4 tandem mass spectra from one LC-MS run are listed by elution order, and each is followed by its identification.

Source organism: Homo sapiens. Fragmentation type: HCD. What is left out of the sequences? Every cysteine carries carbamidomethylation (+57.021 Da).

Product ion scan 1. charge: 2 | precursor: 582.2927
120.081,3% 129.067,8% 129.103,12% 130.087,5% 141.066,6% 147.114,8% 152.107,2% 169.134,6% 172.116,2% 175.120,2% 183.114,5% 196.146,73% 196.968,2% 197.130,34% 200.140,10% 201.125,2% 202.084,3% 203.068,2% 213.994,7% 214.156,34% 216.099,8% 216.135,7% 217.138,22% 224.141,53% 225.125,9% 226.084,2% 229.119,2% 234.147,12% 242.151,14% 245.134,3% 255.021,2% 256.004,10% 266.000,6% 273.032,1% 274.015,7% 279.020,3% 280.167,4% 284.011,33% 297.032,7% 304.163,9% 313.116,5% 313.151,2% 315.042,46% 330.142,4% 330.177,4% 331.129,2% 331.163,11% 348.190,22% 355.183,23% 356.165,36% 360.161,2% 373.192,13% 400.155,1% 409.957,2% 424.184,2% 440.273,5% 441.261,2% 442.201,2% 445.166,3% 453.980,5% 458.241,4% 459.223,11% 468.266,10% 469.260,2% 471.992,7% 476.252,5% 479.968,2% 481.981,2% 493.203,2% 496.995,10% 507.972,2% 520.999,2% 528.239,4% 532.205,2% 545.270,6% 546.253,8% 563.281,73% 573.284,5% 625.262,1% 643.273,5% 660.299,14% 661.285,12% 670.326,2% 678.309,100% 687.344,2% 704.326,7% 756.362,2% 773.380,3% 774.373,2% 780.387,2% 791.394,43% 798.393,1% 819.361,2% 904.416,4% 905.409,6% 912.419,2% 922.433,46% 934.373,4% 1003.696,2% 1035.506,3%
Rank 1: QLMIDSQNSK, probability 0.99
Precursor mass error: +4.8 ppm
Residues the ladder does not order: Q1-L2
Peak assignments: y1-H2O 129.103; y1-NH3 130.087; y1 147.114; internal-ID-CO 201.125; internal-NS 202.084; internal-DS 203.068; a2 214.156; internal-SQ 216.099; y2-H2O 216.135; internal-LM-CO 217.138; b2-H2O 224.141; b2-NH3 225.125; internal-ID 229.119; y2 234.147; b2 242.151; internal-LM 245.134; internal-DSQ-H2O 313.116; internal-SQN 330.142; y3-H2O 330.177; internal-DSQ 331.129; y3-NH3 331.163; y3 348.190; b3-H2O 355.183; b3-NH3 356.165; internal-MID 360.161; b3 373.192; y4-H2O 458.241; y4-NH3 459.223; b4-H2O 468.266; y4 476.252; y5-H2O 545.270; y5-NH3 546.253; y5 563.281; precursor-H2O 2+ 573.284; y6-H2O 660.299; y6-NH3 661.285; b6-H2O 670.326; y6 678.309; y7-H2O 773.380; y7-NH3 774.373; y7 791.394; b7-H2O 798.393; y8-H2O 904.416; y8-NH3 905.409; y8 922.433

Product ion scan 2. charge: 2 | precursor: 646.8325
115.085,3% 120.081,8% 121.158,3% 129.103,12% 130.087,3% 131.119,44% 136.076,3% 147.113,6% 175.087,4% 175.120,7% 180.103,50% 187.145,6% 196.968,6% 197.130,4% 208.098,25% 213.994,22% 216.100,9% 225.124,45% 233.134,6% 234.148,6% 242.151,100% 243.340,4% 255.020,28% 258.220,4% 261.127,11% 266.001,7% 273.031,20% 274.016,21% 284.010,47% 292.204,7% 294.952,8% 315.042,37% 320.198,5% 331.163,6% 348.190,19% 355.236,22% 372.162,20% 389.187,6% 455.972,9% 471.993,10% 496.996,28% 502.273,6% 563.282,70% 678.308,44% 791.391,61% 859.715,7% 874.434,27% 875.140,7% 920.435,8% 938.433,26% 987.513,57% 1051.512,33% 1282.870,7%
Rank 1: LQLM[Oxidation]IDSQNSK, probability 0.99
Precursor mass error: +4.8 ppm
Residues the ladder does not order: L1-Q2, S7-Q8
Peak assignments: y1-H2O 129.103; y1-NH3 130.087; y1 147.113; internal-SQ 216.100; b2-NH3 225.124; internal-LM[Oxidation]-CO 233.134; y2 234.148; b2 242.151; internal-LM[Oxidation] 261.127; y3-NH3 331.163; y3 348.190; b3 355.236; internal-QLM[Oxidation] 389.187; b4 502.273; y5 563.282; y6 678.308; y7 791.391; y8-CH4SO 874.434; y8 938.433; y9-CH4SO 987.513; y9 1051.512

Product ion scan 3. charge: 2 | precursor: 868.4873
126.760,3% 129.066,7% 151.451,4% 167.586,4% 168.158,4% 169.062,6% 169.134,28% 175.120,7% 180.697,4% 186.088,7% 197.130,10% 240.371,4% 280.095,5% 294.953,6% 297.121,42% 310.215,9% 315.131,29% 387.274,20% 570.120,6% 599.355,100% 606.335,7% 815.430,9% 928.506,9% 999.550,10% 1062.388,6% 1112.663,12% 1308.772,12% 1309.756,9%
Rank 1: EGQLPVLAITDPDVIR, probability 0.99
Precursor mass error: +4.9 ppm
Protein match: Cytochrome P450 3A5 (CYP3A5, P20815)
Organism: Homo sapiens
Residues the ladder does not order: E1-Q3, P5-L7, T10-D11, P12-D13, V14-I15
Peak assignments: b2-H2O 169.062; internal-PV-CO 169.134; y1 175.120; internal-GQ 186.088; internal-PV 197.130; b3-H2O 297.121; internal-LPV 310.215; b3 315.131; y3 387.274; y5 599.355; b6-H2O 606.335; y7 815.430; y8 928.506; y9 999.550; y12 1308.772

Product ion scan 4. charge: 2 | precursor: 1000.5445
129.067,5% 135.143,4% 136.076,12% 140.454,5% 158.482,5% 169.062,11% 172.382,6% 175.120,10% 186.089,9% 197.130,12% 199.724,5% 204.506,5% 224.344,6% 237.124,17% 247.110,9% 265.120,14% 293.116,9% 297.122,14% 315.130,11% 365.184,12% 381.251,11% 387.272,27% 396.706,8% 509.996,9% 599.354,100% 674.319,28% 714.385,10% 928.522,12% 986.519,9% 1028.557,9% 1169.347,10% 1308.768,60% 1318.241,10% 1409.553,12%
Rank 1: TYEGQLPVLAITDPDVIR, probability 0.90
Precursor mass error: +5.9 ppm
Protein match: Cytochrome P450 3A5 (CYP3A5, P20815)
Organism: Homo sapiens
Residues the ladder does not order: T1-Y2, E3-L6, P7-A10, I11-T12, P14-D15, V16-I17
Peak assignments: Y immonium 136.076; y1 175.120; internal-GQ 186.089; internal-PV 197.130; a2 237.124; b2-H2O 247.110; b2 265.120; internal-YE 293.116; internal-EGQ-H2O 297.122; internal-EGQ 315.130; internal-PVLA 381.251; y3 387.272; y5 599.354; b6-H2O 674.319; y6 714.385; y8 928.522; y12 1308.768